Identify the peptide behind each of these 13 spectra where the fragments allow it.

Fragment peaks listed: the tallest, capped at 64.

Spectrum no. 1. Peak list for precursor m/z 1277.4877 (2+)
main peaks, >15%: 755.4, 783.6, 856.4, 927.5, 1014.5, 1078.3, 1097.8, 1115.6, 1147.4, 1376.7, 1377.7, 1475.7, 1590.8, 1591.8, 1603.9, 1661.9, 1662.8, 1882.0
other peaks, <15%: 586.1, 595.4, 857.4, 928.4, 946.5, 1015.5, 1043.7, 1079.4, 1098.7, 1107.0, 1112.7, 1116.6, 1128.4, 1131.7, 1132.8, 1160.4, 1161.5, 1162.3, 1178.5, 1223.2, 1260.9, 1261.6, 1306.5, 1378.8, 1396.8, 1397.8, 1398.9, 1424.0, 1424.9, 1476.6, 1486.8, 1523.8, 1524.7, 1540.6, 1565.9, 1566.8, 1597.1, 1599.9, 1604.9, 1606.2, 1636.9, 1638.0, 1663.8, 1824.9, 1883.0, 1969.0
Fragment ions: nothing assigned
Putative peptide: unidentified

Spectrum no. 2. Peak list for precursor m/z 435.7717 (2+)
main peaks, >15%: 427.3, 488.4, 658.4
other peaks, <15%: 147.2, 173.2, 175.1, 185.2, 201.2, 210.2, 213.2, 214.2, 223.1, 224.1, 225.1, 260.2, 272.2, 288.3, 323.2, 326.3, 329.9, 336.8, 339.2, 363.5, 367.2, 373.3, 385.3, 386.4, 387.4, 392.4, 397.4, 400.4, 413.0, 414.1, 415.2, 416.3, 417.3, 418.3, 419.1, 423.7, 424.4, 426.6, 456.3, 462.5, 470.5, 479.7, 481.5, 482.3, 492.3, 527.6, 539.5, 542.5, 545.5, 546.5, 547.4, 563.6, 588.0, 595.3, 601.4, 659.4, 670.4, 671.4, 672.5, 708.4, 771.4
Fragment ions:
185.2	a2
213.2	b2
329.9	y5 2+
386.4	y6 2+
416.3	y3
545.5	y4
658.4	y5
659.4	y5 isotope
Putative peptide: VLLEQLR, probable
PTMs: none; Explained intensity: 23%; Stretches of unproven order: Q5-R7

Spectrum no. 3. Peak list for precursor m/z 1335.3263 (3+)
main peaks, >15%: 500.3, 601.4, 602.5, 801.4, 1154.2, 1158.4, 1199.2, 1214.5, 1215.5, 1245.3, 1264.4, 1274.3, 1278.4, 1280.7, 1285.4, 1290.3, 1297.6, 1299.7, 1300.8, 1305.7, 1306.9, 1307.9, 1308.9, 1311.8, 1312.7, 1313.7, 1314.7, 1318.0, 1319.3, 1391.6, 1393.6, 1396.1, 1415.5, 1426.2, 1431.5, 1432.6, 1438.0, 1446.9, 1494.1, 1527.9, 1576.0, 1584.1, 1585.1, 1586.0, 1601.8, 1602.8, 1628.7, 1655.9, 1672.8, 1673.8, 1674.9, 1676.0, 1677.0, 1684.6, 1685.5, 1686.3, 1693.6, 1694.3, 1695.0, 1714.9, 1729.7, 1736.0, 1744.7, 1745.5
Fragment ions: nothing assigned
Putative peptide: no reliable match

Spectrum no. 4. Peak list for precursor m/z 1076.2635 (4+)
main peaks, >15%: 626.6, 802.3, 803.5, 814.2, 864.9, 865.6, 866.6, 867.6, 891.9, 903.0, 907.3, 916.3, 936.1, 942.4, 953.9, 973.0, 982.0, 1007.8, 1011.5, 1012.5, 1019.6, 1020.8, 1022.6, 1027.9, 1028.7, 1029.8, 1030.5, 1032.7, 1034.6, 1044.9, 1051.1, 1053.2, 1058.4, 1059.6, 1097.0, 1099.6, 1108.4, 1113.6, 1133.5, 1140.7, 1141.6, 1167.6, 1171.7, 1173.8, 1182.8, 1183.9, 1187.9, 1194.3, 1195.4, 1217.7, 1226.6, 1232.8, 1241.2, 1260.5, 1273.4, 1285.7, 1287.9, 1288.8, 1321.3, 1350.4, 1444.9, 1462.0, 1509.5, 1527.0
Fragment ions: nothing assigned
Putative peptide: no reliable match

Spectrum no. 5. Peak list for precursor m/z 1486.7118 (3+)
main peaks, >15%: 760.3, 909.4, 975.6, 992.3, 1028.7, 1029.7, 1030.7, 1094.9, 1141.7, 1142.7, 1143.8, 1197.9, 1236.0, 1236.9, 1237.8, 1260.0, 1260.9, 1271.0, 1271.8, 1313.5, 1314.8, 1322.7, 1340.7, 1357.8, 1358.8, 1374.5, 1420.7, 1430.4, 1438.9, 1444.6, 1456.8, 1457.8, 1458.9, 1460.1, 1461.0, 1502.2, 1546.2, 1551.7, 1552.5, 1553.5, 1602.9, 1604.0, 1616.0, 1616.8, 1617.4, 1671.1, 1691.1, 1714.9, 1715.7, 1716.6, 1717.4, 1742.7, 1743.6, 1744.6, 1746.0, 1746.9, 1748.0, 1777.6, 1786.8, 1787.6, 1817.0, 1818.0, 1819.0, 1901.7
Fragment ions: nothing assigned
Putative peptide: unassigned

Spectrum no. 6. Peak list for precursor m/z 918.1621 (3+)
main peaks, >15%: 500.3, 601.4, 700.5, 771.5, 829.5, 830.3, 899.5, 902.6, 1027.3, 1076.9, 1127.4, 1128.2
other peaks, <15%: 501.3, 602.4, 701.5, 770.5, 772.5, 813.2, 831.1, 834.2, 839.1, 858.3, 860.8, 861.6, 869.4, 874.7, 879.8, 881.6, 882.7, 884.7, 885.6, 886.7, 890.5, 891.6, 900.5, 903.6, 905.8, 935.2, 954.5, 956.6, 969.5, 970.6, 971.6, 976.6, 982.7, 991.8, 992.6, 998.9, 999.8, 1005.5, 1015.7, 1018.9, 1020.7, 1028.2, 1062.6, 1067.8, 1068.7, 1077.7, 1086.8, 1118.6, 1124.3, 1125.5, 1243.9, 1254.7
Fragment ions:
500.3	y4
501.3	y4 isotope
601.4	y5
602.4	y5 isotope
700.5	y6
701.5	y6 isotope
771.5	y7
772.5	y7 isotope
834.2	b17 2+
881.6	b10
885.6	y8-NH3 or y26 3+
902.6	y8
903.6	y8 isotope
991.8	b20 2+
1015.7	y9
1027.3	b21 2+
1076.9	b22 2+
1086.8	y10
1127.4	b23 2+
Putative peptide: VGKGGAIIANPNC[Carbamidomethyl]STIIALMAVTPLDR, probable
PTMs: carbamidomethylation on C13; Explained intensity: 41%; From protein: aspartate-semialdehyde dehydrogenase (CHLRE_09g389689v5, A8J173); Taxon: Chlamydomonas reinhardtii; Stretches of unproven order: V1-N10, P11-I17, P24-R27

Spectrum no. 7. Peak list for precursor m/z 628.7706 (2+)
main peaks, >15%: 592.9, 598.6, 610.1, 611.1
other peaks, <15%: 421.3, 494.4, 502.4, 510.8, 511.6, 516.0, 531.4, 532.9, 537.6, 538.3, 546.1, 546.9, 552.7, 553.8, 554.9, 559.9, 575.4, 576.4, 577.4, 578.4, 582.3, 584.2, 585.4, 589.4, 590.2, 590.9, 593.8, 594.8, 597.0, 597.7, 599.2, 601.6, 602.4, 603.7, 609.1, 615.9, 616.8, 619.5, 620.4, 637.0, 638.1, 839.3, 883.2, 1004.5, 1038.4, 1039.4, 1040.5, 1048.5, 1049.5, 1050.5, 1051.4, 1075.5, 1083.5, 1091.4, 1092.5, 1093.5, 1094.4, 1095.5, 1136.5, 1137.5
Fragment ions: nothing assigned
Putative peptide: not identified

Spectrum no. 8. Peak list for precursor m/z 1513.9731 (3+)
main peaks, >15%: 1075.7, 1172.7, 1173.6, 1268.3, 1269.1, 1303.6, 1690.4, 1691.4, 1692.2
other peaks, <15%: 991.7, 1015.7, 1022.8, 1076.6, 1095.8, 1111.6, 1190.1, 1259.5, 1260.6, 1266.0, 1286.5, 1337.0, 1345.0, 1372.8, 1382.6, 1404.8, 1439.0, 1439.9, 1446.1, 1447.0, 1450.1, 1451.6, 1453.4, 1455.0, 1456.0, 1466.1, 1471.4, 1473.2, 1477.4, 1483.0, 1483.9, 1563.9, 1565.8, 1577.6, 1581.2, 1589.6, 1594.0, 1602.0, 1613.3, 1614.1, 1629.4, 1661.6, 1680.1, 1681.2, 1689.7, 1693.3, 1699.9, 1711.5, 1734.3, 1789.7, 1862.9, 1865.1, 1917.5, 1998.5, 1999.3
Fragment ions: nothing assigned
Putative peptide: no confident match

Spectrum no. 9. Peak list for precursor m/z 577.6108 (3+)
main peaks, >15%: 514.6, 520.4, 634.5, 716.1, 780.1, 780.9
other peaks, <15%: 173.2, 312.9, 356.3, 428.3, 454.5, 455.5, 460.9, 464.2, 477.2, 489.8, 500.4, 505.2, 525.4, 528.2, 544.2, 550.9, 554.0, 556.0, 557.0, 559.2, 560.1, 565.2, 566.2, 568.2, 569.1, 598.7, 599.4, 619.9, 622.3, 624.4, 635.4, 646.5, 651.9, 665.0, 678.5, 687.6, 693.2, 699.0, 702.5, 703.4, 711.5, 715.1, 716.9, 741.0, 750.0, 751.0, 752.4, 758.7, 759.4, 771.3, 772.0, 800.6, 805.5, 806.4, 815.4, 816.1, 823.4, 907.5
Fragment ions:
173.2	b2
460.9	y7 2+
464.2	b4
520.4	y12 3+
525.4	y8 2+
634.5	y10 2+
702.5	y5
716.1	y11 2+
771.3	y12-H2O 2+ or y12-NH3 2+
780.1	y12 2+
Putative peptide: TAQYAFEFAYLNHR, probable
PTMs: none; Explained intensity: 44%; From protein: Isopropylmalate dehydrogenase-like domain-containing protein (CHLRE_17g728800v5, A8J6V1); Taxon: Chlamydomonas reinhardtii; Stretches of unproven order: T1-A2, A5-F6, F8-A9, Y10-R14

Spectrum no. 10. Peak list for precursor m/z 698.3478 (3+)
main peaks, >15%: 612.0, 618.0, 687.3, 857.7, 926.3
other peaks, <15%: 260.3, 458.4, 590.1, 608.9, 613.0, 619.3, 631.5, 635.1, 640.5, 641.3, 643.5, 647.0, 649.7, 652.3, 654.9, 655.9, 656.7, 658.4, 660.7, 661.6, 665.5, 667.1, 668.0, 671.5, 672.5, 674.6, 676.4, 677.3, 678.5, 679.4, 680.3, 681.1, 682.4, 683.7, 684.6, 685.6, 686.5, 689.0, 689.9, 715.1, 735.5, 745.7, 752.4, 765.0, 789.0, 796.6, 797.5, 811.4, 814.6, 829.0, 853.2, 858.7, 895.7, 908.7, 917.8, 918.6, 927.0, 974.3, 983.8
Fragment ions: nothing assigned
Putative peptide: no peptide assigned

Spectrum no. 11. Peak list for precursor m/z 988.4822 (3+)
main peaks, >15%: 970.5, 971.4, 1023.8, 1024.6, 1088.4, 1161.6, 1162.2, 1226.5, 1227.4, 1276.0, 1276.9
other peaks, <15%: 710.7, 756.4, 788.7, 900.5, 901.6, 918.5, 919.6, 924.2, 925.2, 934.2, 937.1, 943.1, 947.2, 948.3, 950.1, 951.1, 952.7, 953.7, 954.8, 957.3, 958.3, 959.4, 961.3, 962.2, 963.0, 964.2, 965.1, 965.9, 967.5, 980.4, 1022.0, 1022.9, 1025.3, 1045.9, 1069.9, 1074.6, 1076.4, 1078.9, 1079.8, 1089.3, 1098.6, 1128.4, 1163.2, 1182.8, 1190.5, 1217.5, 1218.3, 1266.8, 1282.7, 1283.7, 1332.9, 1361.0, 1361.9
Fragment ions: nothing assigned
Putative peptide: unknown

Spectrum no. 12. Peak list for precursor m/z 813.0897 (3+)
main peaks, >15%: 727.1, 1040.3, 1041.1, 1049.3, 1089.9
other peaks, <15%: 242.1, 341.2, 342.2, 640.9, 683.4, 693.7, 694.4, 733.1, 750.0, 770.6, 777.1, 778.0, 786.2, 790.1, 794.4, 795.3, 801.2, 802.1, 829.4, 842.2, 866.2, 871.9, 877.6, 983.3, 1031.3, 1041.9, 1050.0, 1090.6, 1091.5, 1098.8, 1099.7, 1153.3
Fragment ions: nothing assigned
Putative peptide: not identified

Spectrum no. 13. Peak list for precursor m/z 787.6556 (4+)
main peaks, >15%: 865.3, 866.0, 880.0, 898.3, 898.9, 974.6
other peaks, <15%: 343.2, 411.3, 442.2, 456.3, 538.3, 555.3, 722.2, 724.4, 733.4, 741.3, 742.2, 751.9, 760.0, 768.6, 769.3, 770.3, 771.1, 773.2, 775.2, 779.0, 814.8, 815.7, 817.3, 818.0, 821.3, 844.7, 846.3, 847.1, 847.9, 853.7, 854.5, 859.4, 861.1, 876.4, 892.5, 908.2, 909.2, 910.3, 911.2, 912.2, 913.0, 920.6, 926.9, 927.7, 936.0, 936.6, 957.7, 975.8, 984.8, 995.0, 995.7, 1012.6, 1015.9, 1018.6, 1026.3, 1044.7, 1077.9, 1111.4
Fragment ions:
343.2	b3
456.3	b4
538.3	b5-NH3
555.3	b5
779.0	y21 3+
846.3	y23 3+
865.3	y24 3+
898.3	y25 3+
898.9	y16-H2O 2+
936.0	y26 3+
974.6	y27 3+ or y8-NH3
1012.6	y28 3+
Putative peptide: LNDLVGSDIGLHVGANFVTSFPDRVYVSR, probable
PTMs: none; Explained intensity: 50%; From protein: Uncharacterized protein (CHLRE_16g695050v5, A0A2K3CS97); Taxon: Chlamydomonas reinhardtii; Stretches of unproven order: N2-D3, S7-D8, I9-R29

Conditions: The sample was prepared from Chlamydomonas reinhardtii. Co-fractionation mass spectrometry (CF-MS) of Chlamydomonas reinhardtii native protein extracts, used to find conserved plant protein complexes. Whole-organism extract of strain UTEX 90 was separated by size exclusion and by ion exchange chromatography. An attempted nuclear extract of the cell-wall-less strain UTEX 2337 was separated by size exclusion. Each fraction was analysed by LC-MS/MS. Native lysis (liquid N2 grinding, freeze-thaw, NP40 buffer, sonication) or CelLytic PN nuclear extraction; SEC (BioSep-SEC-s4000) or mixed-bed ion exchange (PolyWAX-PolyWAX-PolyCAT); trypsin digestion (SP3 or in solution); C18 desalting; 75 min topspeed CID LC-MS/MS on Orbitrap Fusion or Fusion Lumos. Sample conditions: run type: fraction series; strain: UTEX 2337 (cell wall-less); material: whole cells; extract: nuclear extract (CelLytic PN kit); method: size exclusion fractionation (BioSep-SEC-s4000), Orbitrap Fusion; fraction: 34. For digestion, trypsin was used. Low-resolution MS/MS; allow 0.5 m/z on fragment masses.